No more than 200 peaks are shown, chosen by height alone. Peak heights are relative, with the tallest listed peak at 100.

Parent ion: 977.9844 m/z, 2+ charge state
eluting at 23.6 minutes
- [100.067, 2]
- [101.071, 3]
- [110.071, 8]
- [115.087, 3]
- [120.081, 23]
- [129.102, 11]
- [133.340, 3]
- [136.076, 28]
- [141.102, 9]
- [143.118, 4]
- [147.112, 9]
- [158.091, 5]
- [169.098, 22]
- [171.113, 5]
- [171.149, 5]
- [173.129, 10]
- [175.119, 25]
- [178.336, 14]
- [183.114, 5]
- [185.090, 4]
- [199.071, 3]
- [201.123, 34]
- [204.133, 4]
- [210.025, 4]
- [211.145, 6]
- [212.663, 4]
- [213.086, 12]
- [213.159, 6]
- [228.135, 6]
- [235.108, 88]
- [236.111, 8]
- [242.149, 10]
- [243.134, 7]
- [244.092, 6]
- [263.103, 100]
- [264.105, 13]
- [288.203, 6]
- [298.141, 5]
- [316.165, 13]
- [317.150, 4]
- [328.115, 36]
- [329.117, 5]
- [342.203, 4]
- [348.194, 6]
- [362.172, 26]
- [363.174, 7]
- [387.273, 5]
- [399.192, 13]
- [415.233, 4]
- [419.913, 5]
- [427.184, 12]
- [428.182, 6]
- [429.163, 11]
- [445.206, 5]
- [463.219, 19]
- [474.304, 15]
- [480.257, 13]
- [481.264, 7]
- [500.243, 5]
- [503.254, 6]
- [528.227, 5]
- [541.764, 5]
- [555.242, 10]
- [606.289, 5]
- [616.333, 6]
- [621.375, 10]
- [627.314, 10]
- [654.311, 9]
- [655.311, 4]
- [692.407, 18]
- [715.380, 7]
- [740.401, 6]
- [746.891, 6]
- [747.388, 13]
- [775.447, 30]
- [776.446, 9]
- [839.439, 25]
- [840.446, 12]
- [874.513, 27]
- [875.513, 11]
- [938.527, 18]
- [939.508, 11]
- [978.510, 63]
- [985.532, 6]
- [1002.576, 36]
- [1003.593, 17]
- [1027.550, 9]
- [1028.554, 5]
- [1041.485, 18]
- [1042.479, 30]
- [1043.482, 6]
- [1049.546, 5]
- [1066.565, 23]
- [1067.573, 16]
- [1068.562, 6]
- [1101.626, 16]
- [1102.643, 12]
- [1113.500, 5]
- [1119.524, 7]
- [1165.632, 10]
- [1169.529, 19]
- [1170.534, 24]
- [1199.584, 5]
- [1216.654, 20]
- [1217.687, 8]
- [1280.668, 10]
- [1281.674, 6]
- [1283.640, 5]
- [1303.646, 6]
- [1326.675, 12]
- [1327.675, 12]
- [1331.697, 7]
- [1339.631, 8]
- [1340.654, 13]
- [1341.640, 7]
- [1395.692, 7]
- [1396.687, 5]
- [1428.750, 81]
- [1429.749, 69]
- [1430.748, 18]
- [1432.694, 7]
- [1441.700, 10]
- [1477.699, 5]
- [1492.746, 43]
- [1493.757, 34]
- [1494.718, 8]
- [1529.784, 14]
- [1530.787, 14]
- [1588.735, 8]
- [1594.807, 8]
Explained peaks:
- 263.103: b2
- 235.108: a2
- 1428.750: y13-CH4SO
- 1429.749: y13-CH4SO isotope
- 1492.746: y13
- 328.115: int PDD
- 1002.576: y9-CH4SO
- 1493.757: y13 isotope
- 775.447: y7-CH4SO
- 874.513: y8-CH4SO
- 362.172: b3
- 175.119: y1
- 839.439: y7
- 1066.565: y9
- 120.081: Imm-F
- 463.219: b4
- 1430.748: y13-CH4SO 2nd isotope
- 938.527: y8
- 692.407: y6
- 1067.573: y9 isotope
- 474.304: y4
- 264.105: b2 isotope
- 427.184: int PDDV
- 840.446: y7 isotope
- 875.513: y8-CH4SO isotope
- 429.163: int TPDD
- 1280.668: y11
- 555.242: int PDDVQ
- 621.375: y5
- 1165.632: y10
- 654.311: int PDDVQV
- 776.446: y7-CH4SO isotope
- 236.111: a2 isotope
- 1331.697: y12-CH4SO
- 1395.692: y12
- 363.174: b3 isotope
- 348.194: int FVT
- 288.203: y2
- 1281.674: y11 isotope
- 1396.687: y12 isotope
- 1049.546: y9-NH3
- 445.206: b4-H2O
- 329.117: int PDD isotope
- 387.273: y3
- 158.091: y1-NH3
- 655.311: int PDDVQV isotope
- 101.071: Imm-Q
Assignment: DFVTPDDVQVM(ox)AFSVLR (99%)
PTMs: oxidation on M11 | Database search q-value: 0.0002 | Protein match: MoxR-related protein (VC_A0175, Q9KMZ1) | Location: 272-288 | Protein's organism: Vibrio cholerae | Stretches of unproven order: D1-F2

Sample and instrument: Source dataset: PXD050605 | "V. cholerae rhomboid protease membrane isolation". Sample source (organism): Vibrio cholerae O1 biovar El Tor str. N16961. The sample: strain: N16961; material: membrane fraction; fraction: gel band 10. Protein cleavage by trypsin. Instrument of acquisition: Orbitrap Fusion Lumos.